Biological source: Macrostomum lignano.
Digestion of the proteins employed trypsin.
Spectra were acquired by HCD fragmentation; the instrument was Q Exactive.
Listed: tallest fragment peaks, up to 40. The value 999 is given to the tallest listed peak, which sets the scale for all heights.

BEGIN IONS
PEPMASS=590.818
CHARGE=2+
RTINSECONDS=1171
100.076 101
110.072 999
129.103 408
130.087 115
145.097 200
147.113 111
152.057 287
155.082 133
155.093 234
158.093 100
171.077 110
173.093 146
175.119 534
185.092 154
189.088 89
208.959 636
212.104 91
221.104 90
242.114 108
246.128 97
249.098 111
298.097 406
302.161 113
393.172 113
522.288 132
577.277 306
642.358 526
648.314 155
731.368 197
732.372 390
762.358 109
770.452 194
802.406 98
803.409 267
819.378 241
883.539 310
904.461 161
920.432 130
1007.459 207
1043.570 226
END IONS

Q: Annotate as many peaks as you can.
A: 110.072 -> H immonium, 158.093 -> y1-NH3, 175.119 -> y1, 298.097 -> b2, 393.172 -> b3-H2O, 522.288 -> y8(2+), 642.358 -> y5, 770.452 -> y6, 883.539 -> y7, 1043.570 -> y8

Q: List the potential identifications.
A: HC[+57.0215]LKPELQR
Match confidence: high

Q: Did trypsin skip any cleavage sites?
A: There are none.

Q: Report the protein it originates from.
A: ATP synthase subunit epsilon, mitochondrial (BOX15_Mlig013170g3, A0A267G1V7), residues 30 to 38 (shared; other genes: 1).